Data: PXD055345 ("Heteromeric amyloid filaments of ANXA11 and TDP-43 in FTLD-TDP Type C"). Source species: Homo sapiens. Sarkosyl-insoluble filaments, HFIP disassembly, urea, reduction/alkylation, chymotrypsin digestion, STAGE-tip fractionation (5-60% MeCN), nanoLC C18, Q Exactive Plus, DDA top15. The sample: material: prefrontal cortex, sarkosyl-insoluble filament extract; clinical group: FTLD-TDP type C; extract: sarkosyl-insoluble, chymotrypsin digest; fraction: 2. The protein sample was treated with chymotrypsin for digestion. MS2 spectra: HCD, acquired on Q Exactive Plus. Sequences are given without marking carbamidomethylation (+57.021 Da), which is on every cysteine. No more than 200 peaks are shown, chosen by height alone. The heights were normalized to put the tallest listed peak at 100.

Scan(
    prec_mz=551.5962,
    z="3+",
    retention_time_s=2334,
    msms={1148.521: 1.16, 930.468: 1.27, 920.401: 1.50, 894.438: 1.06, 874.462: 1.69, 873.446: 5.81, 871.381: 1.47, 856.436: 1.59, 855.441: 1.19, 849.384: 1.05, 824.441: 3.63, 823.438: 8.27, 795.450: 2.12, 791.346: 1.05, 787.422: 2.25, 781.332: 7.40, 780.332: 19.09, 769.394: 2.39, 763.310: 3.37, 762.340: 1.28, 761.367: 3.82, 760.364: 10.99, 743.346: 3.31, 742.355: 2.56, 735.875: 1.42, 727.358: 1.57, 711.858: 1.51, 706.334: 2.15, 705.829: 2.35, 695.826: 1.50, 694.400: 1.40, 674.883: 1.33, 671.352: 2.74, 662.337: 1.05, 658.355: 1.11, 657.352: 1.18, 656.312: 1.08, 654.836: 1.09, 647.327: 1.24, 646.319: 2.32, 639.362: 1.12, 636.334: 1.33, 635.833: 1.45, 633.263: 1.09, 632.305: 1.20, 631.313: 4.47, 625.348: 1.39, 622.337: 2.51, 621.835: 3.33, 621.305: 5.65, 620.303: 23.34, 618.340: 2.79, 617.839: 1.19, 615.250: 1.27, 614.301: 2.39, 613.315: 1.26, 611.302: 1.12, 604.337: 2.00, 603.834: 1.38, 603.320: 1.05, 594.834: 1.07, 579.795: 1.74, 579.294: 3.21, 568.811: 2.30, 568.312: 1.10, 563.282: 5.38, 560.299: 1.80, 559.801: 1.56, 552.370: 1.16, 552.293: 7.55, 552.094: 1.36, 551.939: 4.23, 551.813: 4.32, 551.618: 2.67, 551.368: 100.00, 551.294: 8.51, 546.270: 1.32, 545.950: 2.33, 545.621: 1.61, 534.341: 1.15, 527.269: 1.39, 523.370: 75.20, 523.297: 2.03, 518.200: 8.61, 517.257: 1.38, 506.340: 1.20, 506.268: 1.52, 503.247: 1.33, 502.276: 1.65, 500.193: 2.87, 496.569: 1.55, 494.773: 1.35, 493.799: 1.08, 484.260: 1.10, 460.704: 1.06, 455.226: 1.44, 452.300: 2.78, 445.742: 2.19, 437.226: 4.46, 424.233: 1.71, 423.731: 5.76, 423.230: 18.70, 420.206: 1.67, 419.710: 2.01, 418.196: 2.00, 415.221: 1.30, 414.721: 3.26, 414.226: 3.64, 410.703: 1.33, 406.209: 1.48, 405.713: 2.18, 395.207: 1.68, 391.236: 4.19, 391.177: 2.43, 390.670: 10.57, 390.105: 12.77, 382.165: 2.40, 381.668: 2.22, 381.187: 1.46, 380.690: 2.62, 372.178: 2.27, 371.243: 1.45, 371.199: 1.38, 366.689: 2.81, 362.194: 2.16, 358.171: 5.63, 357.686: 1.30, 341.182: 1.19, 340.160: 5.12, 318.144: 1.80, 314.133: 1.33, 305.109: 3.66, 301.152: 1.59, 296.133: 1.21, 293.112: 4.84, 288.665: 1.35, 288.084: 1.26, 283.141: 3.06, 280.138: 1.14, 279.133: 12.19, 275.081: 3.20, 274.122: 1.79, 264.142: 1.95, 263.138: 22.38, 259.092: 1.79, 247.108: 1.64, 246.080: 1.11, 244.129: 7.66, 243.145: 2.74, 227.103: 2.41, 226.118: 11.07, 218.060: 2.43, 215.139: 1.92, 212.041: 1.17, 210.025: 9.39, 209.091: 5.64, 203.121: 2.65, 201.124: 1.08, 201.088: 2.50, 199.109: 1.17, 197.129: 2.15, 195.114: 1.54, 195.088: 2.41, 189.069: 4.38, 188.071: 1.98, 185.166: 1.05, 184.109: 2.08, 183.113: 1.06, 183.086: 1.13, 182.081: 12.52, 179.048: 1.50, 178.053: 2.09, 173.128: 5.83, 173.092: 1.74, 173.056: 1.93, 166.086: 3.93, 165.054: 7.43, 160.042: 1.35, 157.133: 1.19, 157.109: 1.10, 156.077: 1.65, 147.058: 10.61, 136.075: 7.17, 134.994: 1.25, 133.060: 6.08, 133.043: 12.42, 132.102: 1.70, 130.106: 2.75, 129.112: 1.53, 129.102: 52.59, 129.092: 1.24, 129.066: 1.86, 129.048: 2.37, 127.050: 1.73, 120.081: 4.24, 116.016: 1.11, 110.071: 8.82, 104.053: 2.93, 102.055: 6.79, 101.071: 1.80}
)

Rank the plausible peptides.
NKKMEEICGGDKPF - 0.99

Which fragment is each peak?
y1 = 166.086; y2 = 263.138; y3 = 391.236; y4 = 506.268; y5 = 563.282; y6 = 620.303; y7 = 780.332; y7(2+) = 390.670; y12(2+) = 705.829; b2 = 243.145; b3 = 371.243; b4 = 502.276; b5 = 631.313; b6 = 760.364; b6(2+) = 380.690; b7 = 873.446; b7(2+) = 437.226; b12(2+) = 695.826; y7-17 = 763.310; y7-18(2+) = 381.668; y11-17(2+) = 633.263; b2-17 = 226.118; b5-18 = 613.315; b5-17 = 614.301; b6-18 = 742.355; b6-17 = 743.346; b6-17(2+) = 372.178; b7-18 = 855.441; int CGG = 275.081; int GDK = 301.152; int DKP = 341.182; int GGDK = 358.171; int CGGD = 390.105; Imm-E = 102.055; Imm-M = 104.053; Imm-F = 120.081; Imm-C(cam) = 133.043; y2+i = 264.142; y6+i = 621.305; y12(2+)+i = 706.334; b6+i = 761.367; y7+i = 781.332

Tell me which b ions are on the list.
b2, b3, b4, b5, b6, b7 and b12.